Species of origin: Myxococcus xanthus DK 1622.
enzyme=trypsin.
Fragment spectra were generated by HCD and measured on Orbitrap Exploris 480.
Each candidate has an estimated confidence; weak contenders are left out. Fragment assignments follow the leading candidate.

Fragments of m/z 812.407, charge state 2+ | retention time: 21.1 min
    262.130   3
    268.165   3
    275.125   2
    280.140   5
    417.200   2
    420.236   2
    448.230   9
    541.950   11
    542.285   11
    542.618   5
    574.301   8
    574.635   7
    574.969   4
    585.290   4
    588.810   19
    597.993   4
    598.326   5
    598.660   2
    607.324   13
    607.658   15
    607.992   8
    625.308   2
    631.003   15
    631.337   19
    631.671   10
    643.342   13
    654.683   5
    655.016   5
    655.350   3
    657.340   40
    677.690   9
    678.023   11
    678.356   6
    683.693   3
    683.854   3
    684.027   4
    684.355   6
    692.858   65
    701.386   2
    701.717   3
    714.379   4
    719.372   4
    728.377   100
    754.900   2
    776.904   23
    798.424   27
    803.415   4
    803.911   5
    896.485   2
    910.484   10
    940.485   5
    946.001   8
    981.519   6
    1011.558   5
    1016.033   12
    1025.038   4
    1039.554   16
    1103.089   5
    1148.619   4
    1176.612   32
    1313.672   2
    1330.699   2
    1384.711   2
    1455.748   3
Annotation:
684.355	y6-NH3
803.911	precursor-H2O^2 13C
1148.619	y10-NH3
803.415	precursor-H2O^2
585.290	y5-NH3
701.386	y6
754.900	y14^2
Assignment: DGQTGLDVHVLQGER [0.60]; else VDYAAFRSAMTHVR [0.15]